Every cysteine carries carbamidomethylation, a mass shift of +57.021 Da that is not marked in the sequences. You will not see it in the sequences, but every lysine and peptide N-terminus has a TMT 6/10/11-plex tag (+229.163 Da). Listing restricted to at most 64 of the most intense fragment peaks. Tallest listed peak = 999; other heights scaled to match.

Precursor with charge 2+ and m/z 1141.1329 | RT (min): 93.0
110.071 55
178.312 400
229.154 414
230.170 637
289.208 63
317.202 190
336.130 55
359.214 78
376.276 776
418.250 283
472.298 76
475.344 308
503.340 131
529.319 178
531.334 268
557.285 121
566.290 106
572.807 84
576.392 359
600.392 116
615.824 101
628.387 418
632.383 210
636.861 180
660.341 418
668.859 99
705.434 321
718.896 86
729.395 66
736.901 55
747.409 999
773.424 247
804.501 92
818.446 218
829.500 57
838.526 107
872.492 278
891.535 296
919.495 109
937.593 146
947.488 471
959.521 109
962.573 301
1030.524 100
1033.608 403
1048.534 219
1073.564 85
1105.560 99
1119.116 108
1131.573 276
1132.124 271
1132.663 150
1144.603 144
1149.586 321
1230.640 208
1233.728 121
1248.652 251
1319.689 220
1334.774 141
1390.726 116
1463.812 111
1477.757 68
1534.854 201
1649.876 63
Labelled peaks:
mz,ion
376.28,y1 +K
475.34,y2 +V
576.39,y3 +T
705.43,y4 +E
804.50,y5 +V
891.54,y6 +S
962.57,y7 +A
1033.61,y8 +A
1233.73,y10 +TV
1334.77,y11 +T
1463.81,y12 +E
1534.85,y13 +A
1649.88,y14 +D
317.20,b1 +S
418.25,b2 +T
531.33,b3 +L
632.38,b4 +T
747.41,b5 +D
818.45,b6 +A
947.49,b7 +E
1048.53,b8 +T
1149.59,b9 +T
1248.65,b10 +V
1319.69,b11 +A
1390.73,b12 +A
1477.76,b13 +S
729.40,b5-H2O
1030.52,b8-H2O
1131.57,b9-H2O
1230.64,b10-H2O
289.21,a1
503.34,a3
919.50,a7
1132.12,prec-H2O^2
230.17,cleaved tag
Sequence: STLTDAETTVAASVETVK
Estimated probability: 99%
Mods: only the fixed ones | Elemental formula: C92[13C]8H171N21[15N]2O36 | Intensity explained: 67% | Backbone bonds with an ion: 17 of 17 | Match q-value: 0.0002 | Order not fixed by the main ion series: none

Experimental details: Species of origin: Arabidopsis thaliana. Sample conditions: strain: Col-4; material: seedlings; genotype: wild type; medium: half-strength Murashige and Skoog, 1% sucrose, agar; fraction: 5. Digestion of the proteins employed trypsin. Which instrument and fragmentation? Orbitrap Fusion Lumos and HCD.